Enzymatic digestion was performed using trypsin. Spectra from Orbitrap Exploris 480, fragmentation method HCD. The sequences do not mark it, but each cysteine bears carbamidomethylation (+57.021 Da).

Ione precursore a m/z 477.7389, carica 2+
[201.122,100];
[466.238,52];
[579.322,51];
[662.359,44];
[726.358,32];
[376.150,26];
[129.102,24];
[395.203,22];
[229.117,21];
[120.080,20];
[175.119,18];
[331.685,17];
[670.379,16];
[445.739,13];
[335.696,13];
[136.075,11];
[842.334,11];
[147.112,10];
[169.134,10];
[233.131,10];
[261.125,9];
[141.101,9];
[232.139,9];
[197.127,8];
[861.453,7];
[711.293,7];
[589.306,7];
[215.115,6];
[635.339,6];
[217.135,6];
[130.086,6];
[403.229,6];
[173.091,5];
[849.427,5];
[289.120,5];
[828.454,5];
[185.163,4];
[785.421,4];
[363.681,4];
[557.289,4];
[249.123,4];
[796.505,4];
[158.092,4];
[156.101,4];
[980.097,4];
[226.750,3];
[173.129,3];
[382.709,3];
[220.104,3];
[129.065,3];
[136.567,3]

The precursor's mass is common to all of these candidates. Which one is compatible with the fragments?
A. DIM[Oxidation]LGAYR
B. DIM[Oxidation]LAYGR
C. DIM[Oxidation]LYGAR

B, which is DIM[Oxidation]LAYGR. A count of matched b and y ions gives 7 for A, 9 for B and 7 for C.

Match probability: 0.99
Ion assignments:
ion	m/z
imm. Y	136.075
y1-NH3	158.092
y1	175.119
a2	201.122
y2-NH3	215.115
b2	229.117
y2	232.139
int. IM[Oxidation]-CO	233.131
int. IM[Oxidation]	261.125
y6-CH4SO++	331.685
y6++	363.681
b3	376.150
y3	395.203
precursor-CH4SO++	445.739
y4	466.238
y5	579.322
y6-CH4SO	662.359
y6	726.358